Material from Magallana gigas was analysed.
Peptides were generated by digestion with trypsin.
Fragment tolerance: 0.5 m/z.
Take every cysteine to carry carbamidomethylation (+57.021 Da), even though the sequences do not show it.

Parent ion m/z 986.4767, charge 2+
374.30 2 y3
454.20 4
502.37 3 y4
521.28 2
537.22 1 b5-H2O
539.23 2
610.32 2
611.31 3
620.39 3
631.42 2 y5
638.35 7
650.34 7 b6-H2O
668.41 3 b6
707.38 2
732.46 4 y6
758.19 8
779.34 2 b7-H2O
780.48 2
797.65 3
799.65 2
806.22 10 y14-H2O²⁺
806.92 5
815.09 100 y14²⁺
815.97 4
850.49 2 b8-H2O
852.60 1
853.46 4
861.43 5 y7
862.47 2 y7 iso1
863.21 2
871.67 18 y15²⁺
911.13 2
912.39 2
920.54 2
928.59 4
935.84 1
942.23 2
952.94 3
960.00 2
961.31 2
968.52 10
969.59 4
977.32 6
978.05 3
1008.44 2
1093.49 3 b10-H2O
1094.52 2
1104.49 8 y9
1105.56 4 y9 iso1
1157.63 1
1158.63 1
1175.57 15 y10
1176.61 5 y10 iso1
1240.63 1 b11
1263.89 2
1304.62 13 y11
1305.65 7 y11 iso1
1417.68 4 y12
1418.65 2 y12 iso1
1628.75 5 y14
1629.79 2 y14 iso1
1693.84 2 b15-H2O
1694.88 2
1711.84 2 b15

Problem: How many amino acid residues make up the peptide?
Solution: Length: 17 residues.

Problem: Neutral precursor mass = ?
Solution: Neutral mass: 1970.939 Da; formula: (m/z − 1.00728) × 2.

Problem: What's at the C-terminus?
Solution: K, that is, lysine.

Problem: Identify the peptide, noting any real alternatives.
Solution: ETLPNLEANEETEQINK, 99%